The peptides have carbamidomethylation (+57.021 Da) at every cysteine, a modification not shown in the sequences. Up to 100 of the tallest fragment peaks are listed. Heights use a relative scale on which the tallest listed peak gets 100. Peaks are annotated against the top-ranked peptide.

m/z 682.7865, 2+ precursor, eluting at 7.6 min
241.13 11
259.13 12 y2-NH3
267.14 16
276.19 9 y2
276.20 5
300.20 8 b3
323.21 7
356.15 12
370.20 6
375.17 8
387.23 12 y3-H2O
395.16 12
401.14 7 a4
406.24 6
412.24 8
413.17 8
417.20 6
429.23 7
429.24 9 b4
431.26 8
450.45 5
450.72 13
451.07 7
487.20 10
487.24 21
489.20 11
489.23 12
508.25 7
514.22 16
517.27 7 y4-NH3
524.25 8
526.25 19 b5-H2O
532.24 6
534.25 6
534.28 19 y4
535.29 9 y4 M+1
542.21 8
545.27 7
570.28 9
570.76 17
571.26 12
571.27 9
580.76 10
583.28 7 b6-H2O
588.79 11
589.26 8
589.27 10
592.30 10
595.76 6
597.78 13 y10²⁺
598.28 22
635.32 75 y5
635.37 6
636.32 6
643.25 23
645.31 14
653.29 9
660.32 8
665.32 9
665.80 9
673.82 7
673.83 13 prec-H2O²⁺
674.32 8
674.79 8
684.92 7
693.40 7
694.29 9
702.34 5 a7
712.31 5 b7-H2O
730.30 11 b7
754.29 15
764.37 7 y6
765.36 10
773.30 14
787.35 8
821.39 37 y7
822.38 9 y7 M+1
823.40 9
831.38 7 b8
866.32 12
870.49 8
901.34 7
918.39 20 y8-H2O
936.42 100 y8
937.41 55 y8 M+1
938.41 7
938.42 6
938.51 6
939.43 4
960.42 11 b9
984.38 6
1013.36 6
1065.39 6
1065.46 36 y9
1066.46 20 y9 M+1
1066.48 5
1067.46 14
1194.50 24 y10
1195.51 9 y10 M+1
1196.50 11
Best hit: GLEEDGETEEEK
Match confidence: 0.99
Modifications: none
Theoretical neutral mass: 1363.5627 Da
Error: -3.1 ppm
Share of listed intensity explained: 46%
Bond coverage: 9 of 11
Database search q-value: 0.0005
Protein's organism: Saccharomyces cerevisiae
Neutral mass: 1363.558 Da
Specificity: one end was not made by the enzyme

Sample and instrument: The sample is from Saccharomyces cerevisiae. Digest: trypsin. Low-resolution MS/MS; allow 0.5 m/z on fragment masses.